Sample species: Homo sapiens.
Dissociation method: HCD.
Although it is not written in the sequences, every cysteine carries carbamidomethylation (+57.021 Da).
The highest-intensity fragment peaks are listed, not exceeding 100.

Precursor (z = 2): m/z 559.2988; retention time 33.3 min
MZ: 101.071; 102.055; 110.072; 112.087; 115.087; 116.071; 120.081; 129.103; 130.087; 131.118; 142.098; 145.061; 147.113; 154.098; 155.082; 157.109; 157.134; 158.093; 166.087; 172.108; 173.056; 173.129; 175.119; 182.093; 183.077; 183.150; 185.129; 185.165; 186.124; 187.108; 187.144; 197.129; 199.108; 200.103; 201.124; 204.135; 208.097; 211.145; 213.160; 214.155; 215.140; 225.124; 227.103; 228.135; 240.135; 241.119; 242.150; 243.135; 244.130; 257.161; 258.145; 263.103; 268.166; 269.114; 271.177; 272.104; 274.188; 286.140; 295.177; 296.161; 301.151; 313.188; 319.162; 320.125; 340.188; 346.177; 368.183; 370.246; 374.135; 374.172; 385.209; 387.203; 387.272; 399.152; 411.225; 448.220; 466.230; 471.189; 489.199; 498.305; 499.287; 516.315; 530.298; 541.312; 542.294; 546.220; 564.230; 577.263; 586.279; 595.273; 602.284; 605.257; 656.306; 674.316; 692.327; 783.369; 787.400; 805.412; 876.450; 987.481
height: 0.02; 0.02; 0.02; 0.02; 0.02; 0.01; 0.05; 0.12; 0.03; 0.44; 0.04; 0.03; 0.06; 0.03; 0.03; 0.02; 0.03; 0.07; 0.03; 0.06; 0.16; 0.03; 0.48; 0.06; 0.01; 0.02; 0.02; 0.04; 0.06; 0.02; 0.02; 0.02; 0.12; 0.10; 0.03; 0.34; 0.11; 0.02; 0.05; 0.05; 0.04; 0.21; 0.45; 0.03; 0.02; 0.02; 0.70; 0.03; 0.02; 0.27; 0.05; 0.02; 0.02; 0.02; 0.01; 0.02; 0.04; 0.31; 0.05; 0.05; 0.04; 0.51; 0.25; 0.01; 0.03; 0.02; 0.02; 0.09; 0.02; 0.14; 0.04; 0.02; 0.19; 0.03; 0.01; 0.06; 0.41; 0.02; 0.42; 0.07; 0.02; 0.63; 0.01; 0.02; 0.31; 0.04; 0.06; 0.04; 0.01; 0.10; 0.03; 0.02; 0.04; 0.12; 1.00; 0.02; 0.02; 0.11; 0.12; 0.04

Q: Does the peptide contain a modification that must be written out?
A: Nope.

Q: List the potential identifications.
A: IQALPEFDGK
Confidence in the match: 0.99

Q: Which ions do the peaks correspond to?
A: imm(Q) (101.071) | imm(E) (102.055) | imm(F) (120.081) | y1-H2O+ (129.103) | y1-NH3+ (130.087) | DG-CO internal (145.061) | y1+ (147.113) | AL-CO internal (157.134) | QA-CO internal (172.108) | DG internal (173.056) | LP-CO internal (183.150) | AL internal (185.129) | y2-H2O+ (186.124) | y2-NH3+ (187.108) | PE-CO internal (199.108) | QA internal (200.103) | y2+ (204.135) | LP internal (211.145) | a2+ (214.155) | b2-NH3+ (225.124) | PE internal (227.103) | b2+ (242.150) | FD internal (263.103) | b3-H2O+ (295.177) | b3-NH3+ (296.161) | y3-H2O+ (301.151) | b3+ (313.188) | y3+ (319.162) | FDG internal (320.125) | LPE internal (340.188) | PEF internal (374.172) | ALPE internal (411.225) | y4-H2O+ (448.220) | y4+ (466.230) | PEFD internal (489.199) | PEFDG internal (546.220) | y5-H2O+ (577.263) | y5+ (595.273) | y6-H2O+ (674.316) | y6+ (692.327) | y7-H2O+ (787.400) | y7+ (805.412) | y8+ (876.450) | y9-NH3+ (987.481)

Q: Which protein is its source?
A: Putative endoplasmin-like protein (HSP90B2P, Q58FF3), residues 216 to 225; the same sequence is also encoded elsewhere (other genes: 1).